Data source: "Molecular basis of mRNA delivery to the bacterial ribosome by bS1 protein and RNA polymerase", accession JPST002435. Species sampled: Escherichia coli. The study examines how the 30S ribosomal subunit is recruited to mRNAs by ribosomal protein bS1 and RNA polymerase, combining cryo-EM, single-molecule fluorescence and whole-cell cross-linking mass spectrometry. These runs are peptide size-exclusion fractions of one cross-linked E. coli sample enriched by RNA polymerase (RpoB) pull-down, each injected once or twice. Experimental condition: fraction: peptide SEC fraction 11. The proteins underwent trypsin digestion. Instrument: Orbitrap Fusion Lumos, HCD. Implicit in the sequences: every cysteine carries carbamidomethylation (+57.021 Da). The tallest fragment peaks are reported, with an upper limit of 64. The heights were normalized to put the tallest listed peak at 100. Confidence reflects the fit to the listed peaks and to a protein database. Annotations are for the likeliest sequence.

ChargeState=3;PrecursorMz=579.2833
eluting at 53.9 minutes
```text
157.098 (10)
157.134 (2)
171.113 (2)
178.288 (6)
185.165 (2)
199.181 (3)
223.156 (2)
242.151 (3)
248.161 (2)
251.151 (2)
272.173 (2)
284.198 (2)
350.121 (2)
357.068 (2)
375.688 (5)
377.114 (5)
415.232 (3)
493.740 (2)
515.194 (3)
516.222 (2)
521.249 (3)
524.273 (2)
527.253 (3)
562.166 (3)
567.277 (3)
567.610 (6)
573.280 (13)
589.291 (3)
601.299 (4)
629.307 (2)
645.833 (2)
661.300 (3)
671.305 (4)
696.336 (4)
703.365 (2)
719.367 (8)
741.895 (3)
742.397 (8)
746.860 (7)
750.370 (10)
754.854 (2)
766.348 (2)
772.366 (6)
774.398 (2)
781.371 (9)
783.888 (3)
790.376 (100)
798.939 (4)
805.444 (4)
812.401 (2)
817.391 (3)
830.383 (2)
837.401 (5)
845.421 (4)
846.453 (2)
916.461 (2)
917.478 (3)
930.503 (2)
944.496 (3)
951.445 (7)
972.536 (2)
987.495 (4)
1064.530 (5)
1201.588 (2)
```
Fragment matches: 248.161 (y2 +TK), 524.273 (y4 +EF), 750.370 (y6 +PE), 375.688 (y6^2), 837.401 (y7 +S), 951.445 (y8 +N), 1064.530 (y9 +L), 1201.588 (y10 +H), 601.299 (y10^2), 696.336 (y11^2 +W[+3.9949]), 746.860 (y12^2 +T), 790.376 (y13^2 +S), 527.253 (y13^3), 157.098 (b2 +GV), 493.740 (b9^2), 671.305 (b12^2 +PEE), 781.371 (y13-H2O^2), 573.280 (parent-H2O^3), 223.156 (int HL-CO), 251.151 (int HL), 516.222 (int STW[+3.9949]H)
Peptide call: GVSTW[+3.9949]HLNSPEEFTK (90%)
Elemental formula: C77H114N20O26 | Monoisotopic mass: 1734.8213 Da | Share of listed intensity explained: 59% | Bonds covered: 11 of 14 | Order not fixed by the main ion series: G1-V2, P10-E11, T14-K15